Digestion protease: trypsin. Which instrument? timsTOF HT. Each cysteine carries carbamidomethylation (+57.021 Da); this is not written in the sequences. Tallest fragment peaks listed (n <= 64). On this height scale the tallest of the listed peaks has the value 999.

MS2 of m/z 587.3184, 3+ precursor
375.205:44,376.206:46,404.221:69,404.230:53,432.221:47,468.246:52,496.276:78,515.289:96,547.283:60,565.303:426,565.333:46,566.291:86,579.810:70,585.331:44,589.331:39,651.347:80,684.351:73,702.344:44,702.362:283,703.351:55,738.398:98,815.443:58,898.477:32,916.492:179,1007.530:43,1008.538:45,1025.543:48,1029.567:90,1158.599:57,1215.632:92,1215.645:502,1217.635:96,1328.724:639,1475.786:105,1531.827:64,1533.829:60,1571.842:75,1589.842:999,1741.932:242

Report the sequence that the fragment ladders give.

The precursor sits at m/z 587.3184 with charge 3+, so the neutral mass is 1758.933 Da.

y series, reading in from the C-terminus, initial value water plus a proton (19.018):
y? 468.246: +449.228 = an unread stretch
y? 565.303: +97.057 = P
y? 702.362: +137.059 = H
y? 815.443: +113.081 = L/I
y? 916.492: +101.049 = T
y? 1029.567: +113.075 = L/I
y? 1158.599: +129.032 = E
y? 1215.632: +57.033 = G
y? 1328.724: +113.092 = L/I
y? 1475.786: +147.062 = F
y? 1589.842: +114.056 = maybe N, or G + G
Mass difference, last y ion to MH+: 170.10 = tentatively A + V, or G + L/I, order unknown

Combined: {170.10}{114.056}FLGELTLHP{449.228}. These steps give only the mass of each gap. Read L as L or I.

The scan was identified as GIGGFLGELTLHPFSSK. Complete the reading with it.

GI accounts for the 170.10 gap (calc. 170.106).
GG accounts for the 114.056 gap (calc. 114.043).
FSSK accounts for the 449.228 gap (calc. 449.227).
Total: 1758.930 Da calculated, 1758.933 Da from the precursor.

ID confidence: confident
Marked peaks: 375.205 -> int IGGF; 404.230 -> a5+; 432.221 -> b5+; 468.246 -> y4+; 515.289 -> y9++; 547.283 -> y5-H2O+; 565.303 -> y5+; 579.810 -> y10++; 589.331 -> b12-H2O++; 684.351 -> y6-H2O+; 702.362 -> y6+; 738.398 -> y13++; 815.443 -> y7+; 898.477 -> y8-H2O+; 916.492 -> y8+; 1029.567 -> y9+; 1158.599 -> y10+; 1215.632 -> y11+; 1328.724 -> y12+; 1475.786 -> y13+; 1571.842 -> y15-H2O+; 1589.842 -> y15+